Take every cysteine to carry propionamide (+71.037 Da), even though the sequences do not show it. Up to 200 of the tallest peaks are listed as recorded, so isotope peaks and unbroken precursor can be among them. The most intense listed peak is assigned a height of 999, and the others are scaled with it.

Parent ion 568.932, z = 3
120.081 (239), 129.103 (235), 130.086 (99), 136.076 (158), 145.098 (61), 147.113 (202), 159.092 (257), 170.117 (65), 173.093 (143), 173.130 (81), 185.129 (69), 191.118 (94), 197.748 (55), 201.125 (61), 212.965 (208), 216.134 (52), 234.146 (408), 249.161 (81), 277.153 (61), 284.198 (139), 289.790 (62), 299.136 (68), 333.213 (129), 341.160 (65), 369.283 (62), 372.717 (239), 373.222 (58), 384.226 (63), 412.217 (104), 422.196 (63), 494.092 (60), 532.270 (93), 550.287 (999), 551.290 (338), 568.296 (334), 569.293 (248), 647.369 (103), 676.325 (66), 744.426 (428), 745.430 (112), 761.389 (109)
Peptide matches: {"ATWGDGGDNSPSNIVSK": "90%"}
Modified residues: none; Molecular formula: C71H109N21O28; Theoretical neutral mass: 1703.7751 Da; Backbone bonds with an ion: 6 of 16; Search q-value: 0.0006; Protein: Synaptosomal-associated protein (SNAP23, A0ABZ3NNG4); Location: 112-128; Organism: Bos taurus; Order not shown by the fragments: A1-T2, W3-S10, S12-I14
Peak labels:
  147.113 y1
  234.146 y2
  333.213 y3
  647.369 y6
  744.426 y7
  372.717 y7^2+
  173.093 b2
  129.103 y1-H2O
  130.086 y1-NH3
  216.134 y2-H2O
  341.160 b3-H2O
  145.098 a2
  299.136 int(NSP)
  412.217 int(PSNI)
  159.092 Imm-W
  373.222 y7^2+ isotope
  745.430 y7 isotope

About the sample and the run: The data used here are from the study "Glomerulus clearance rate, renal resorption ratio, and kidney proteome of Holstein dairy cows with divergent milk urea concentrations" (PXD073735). Biological source: Bos taurus. The sample: strain: German Holstein; material: kidney cortex and medulla; medium: total mixed ration, 15% crude protein. The proteins were cleaved with trypsin. Data acquired on Q Exactive HF.